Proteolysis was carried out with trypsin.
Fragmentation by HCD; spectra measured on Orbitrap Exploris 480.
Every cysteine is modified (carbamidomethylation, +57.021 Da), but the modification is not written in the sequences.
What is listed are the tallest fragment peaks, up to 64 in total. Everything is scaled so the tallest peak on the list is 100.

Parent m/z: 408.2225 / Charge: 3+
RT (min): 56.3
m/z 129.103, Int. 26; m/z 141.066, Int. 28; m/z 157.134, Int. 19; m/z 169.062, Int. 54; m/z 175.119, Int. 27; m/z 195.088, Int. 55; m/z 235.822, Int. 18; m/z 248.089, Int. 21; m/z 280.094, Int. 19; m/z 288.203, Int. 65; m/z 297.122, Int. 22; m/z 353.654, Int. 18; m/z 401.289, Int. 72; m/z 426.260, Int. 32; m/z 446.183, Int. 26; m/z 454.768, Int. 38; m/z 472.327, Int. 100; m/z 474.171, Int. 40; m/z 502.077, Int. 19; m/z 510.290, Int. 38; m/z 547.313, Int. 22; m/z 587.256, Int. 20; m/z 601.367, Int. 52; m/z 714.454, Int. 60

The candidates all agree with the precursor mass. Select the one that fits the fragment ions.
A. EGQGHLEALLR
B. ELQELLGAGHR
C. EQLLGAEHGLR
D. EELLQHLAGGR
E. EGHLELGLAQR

Answer: A (EGQGHLEALLR).

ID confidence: very strong
Matched peaks: 169.062 -> b2-H2O, 175.119 -> y1, 195.088 -> int GH, 288.203 -> y2, 297.122 -> b3-H2O, 401.289 -> y3, 426.260 -> y7^2, 454.768 -> y8^2, 472.327 -> y4, 510.290 -> y9-NH3^2, 547.313 -> y10^2, 601.367 -> y5, 714.454 -> y6